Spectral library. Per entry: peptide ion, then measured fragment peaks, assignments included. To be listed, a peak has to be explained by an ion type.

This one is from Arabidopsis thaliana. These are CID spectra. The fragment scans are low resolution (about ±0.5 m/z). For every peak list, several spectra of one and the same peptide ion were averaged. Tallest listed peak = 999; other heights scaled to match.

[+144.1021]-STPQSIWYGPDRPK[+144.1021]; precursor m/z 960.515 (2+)
544.4 446 y3
627.3 192 b5-H2O
741.4 130 b6-NH3
758.5 249 b6
759.5 64 b6 M+1
813.5 704 y6
814.5 248 y6 M+1
916.5 57 a7
944.5 261 b7
945.5 113 b7 M+1
951.7 344 precursor-H2O 2+
1107.5 312 b8
1162.6 999 y8
1163.6 561 y8 M+1
1164.6 258 b9
1275.7 151 y9
1362.7 167 y10
1363.7 112 y10 M+1
1376.6 277 b11
Estimated confidence: confident, 99%

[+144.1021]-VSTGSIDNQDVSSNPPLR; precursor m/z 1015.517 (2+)
596.4 173 y5
671.4 327 b6-H2O or y12 2+
683.4 193 y6
689.4 180 b6
753.5 43 y7-NH3
770.4 931 y7
804.4 999 b7
805.5 418 b7 M+1
869.5 793 y8
870.4 367 y8 M+1
1046.6 183 b9
1095.5 60 y10-NH3
1226.6 931 y11
1227.6 627 y11 M+1
1260.5 540 b11
1261.7 280 b11 M+1
1520.8 29 a14
1699.8 130 y16
1786.8 236 y17
1855.9 65 b17
1857.0 65 b17 M+1
Estimated confidence: confident, 99%

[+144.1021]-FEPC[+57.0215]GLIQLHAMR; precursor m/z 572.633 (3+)
306.3 89 y2
378.3 121 y6 2+
421.3 200 b2
514.3 923 y4
735.4 642 b5
755.4 997 y6
756.5 363 y6 M+1
771.7 225 b12 2+
848.5 999 b6
868.5 268 y7
961.5 207 b7
Estimated confidence: confident, 99%

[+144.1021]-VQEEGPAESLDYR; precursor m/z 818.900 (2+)
501.2 261 b3
630.3 659 b4
687.3 310 b5
782.3 129 y6
855.5 89 b7
950.4 406 y8
984.4 260 b8
985.5 102 b8 M+1
1007.4 989 y9
1008.4 420 y9 M+1
1071.5 47 b9
1072.5 25 b9 M+1
1136.5 387 y10
1137.5 219 y10 M+1
1265.5 239 y11
1266.5 175 y11 M+1
1281.6 71 b11-H2O
1299.6 999 b11
1300.6 562 b11 M+1
1375.6 58 y12-H2O
1376.6 163 y12-NH3
1377.5 78 y12-NH3 M+1
1393.6 250 y12
1394.6 146 y12 M+1
1462.7 39 b12
1463.7 24 b12 M+1
Estimated confidence: confident, 99%

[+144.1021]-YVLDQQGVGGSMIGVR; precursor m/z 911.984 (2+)
407.4 131 b2
520.3 185 b3
635.4 977 b4
636.4 322 b4 M+1
719.3 115 y7
763.4 285 b5
776.5 608 y8
777.4 221 y8 M+1
875.5 148 y9
891.4 304 b6
892.5 125 b6 M+1
903.1 390 precursor-H2O 2+
932.5 486 y10
933.4 285 y10 M+1
948.5 181 b7
1047.5 362 b8
1048.5 170 b8 M+1
1060.5 321 y11
1061.6 149 y11 M+1
1104.6 96 b9
1171.6 213 y12-NH3
1172.6 149 y12-NH3 M+1
1188.6 999 y12
1189.5 459 y12 M+1
1303.6 250 y13
1304.6 205 y13 M+1
1416.7 284 y14
1417.7 141 y14 M+1
1492.8 132 b13
1648.8 139 b15
Estimated confidence: confident, 99%

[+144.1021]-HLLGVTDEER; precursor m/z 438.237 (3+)
325.3 970 y5 2+
332.8 583 b5 2+
383.4 534 b6 2+
508.4 330 b3
548.3 643 y4
565.3 442 b4
649.3 999 y5
664.4 539 b5
Estimated confidence: probable, 95%